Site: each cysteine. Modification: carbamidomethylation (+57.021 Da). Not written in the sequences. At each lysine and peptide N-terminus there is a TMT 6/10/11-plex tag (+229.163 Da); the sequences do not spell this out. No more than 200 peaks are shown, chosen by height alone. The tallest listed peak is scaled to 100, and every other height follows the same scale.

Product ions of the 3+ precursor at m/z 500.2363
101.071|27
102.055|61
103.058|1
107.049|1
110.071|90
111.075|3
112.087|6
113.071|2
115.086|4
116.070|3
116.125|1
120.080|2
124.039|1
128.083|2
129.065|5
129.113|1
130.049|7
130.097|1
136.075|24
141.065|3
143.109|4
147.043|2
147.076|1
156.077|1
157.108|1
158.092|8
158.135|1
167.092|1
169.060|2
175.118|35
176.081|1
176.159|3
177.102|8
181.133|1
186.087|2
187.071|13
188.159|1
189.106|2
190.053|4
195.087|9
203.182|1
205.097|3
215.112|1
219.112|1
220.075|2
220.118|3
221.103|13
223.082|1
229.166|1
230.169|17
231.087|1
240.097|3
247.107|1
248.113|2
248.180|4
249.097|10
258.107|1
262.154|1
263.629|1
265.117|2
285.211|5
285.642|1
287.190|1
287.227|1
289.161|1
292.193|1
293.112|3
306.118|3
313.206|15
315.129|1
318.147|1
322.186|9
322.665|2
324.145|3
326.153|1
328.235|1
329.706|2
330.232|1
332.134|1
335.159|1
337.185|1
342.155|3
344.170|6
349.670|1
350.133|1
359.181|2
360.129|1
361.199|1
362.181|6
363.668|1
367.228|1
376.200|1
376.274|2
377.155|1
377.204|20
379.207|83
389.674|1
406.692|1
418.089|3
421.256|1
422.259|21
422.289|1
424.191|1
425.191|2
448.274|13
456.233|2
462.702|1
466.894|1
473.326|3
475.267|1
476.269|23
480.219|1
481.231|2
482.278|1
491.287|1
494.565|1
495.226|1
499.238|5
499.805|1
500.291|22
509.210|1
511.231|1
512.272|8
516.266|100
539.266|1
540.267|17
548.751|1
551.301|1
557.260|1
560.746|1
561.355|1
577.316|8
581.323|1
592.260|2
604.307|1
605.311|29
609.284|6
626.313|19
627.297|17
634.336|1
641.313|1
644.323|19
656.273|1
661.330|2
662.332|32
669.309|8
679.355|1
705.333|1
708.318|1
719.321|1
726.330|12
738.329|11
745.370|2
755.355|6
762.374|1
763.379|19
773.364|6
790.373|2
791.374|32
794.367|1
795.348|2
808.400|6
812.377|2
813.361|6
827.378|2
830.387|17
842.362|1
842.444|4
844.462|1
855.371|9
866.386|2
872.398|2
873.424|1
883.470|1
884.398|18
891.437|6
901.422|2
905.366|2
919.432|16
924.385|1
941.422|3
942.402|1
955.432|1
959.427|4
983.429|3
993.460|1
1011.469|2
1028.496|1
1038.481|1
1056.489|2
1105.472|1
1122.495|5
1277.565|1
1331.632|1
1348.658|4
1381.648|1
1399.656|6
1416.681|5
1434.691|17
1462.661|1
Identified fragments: y1 +R (175.118) | y2 +F (322.186) | y3 +G (379.207) | y4 +H (516.266) | y5 +Q (644.323) | y5++ (322.665) | y6 +E (773.364) | y7 +G (830.387) | y8 +E (959.427) | y8++ (480.219) | y9 +Y (1122.495) | b1 +M(ox) (377.204) | b2 +Y (540.267) | b3 +E (669.309) | b4 +G (726.330) | b5 +E (855.371) | b6 +Q (983.429) | b7++ +H (560.746) | y1-H2O (157.108) | y1-NH3 (158.092) | y3-H2O (361.199) | y3-NH3 (362.181) | y5-NH3 (627.297) | y6-H2O (755.355) | y7-H2O (812.377) | y7-NH3 (813.361) | y7-H2O++ (406.692) | y8-H2O (941.422) | y8-NH3 (942.402) | y9-NH3 (1105.472) | b2-CH4SO (476.269) | b3-CH4SO (605.311) | b4-CH4SO (662.332) | b4-H2O (708.318) | b5-CH4SO (791.374) | b6-CH4SO (919.432) | b7-CH4SO (1056.489) | a2 (512.272) | a3 (641.313) | a5 (827.378) | a6 (955.432) | internal HG-CO (167.092) | internal EG-H2O (169.060) | internal GF-CO (177.102) | internal EG (187.071) | internal HG (195.087) | internal GF (205.097) | internal EQ-H2O (240.097) | internal EQ (258.107) | internal YE-CO (265.117) | internal YE (293.112) | internal GEQ (315.129) | internal HGF (342.155) | internal YEG (350.133) | imm(Q) (101.071) | imm(E) (102.055) | imm(H) (110.071) | imm(R-NH3) (112.087) | imm(F) (120.080) | imm(R) (129.113) | imm(Y) (136.075) | whole tag (230.169) | imm(E) iso1 (103.058) | imm(H) iso1 (111.075)
Top hit: M(ox)YEGEQHGFR
P(correct): 99%
Molecular formula: C62[13C]4H96N17[15N]O20S; Explained intensity: 67%; Bonds covered: 9 of 9; Organism: Nematostella vectensis; Precursor neutral mass: 1497.687 Da

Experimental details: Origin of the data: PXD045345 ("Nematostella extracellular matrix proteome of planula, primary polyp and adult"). Material from Nematostella vectensis was analysed. Experimental condition: material: decellularized mesoglea (extracellular matrix). Digestion was done with trypsin. MS/MS acquired on Q Exactive.